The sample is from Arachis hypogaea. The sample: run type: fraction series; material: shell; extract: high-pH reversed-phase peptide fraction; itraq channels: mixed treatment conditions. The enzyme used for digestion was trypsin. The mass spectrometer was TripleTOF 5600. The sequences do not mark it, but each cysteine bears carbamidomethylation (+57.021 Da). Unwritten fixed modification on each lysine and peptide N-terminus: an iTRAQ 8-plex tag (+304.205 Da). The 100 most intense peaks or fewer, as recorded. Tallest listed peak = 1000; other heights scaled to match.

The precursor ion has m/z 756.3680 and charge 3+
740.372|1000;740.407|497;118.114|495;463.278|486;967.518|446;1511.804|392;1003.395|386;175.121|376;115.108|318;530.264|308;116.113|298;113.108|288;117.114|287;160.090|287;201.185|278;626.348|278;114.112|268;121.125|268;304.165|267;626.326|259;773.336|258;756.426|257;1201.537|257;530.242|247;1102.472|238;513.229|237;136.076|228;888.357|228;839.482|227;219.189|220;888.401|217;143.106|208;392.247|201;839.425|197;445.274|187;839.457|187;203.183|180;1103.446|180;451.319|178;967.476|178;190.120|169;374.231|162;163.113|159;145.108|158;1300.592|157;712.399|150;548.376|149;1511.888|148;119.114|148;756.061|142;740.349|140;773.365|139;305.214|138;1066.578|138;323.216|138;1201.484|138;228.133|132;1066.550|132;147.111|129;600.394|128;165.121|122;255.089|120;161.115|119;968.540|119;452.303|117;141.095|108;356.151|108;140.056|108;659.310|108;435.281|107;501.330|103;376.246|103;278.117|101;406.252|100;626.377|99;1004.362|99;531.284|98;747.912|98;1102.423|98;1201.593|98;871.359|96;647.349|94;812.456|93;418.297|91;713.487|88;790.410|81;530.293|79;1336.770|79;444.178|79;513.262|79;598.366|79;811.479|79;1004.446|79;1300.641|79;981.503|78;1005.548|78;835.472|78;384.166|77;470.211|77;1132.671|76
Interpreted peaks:
ion	m/z
y1	175.12
y2	304.17
y4	530.26
y5	659.31
y6	773.34
y7	888.36
y8	1003.40
y9	1102.47
y10	1201.54
y11	1300.59
b1	392.25
b2	463.28
b3	626.35
b5	839.46
b6	967.52
b7	1066.58
y4-NH3	513.23
y7-NH3	871.36
b2-H2O	445.27
a2	435.28
imm. Y	136.08
cleaved tag	305.21
reporter	113.11
reporter	114.11
reporter	115.11
reporter	116.11
reporter	117.11
reporter	118.11
reporter	119.11
Proposed peptide: SAYNVQVVVDDNEPEER [almost certain, 99%]
Formula: C89[13C]7H151N26[15N]O36 | Theoretical neutral mass: 2266.1020 Da | Error: -8.7 ppm | Intensity explained: 40% | Residues whose order the peaks leave open: N4-V5, P14-E15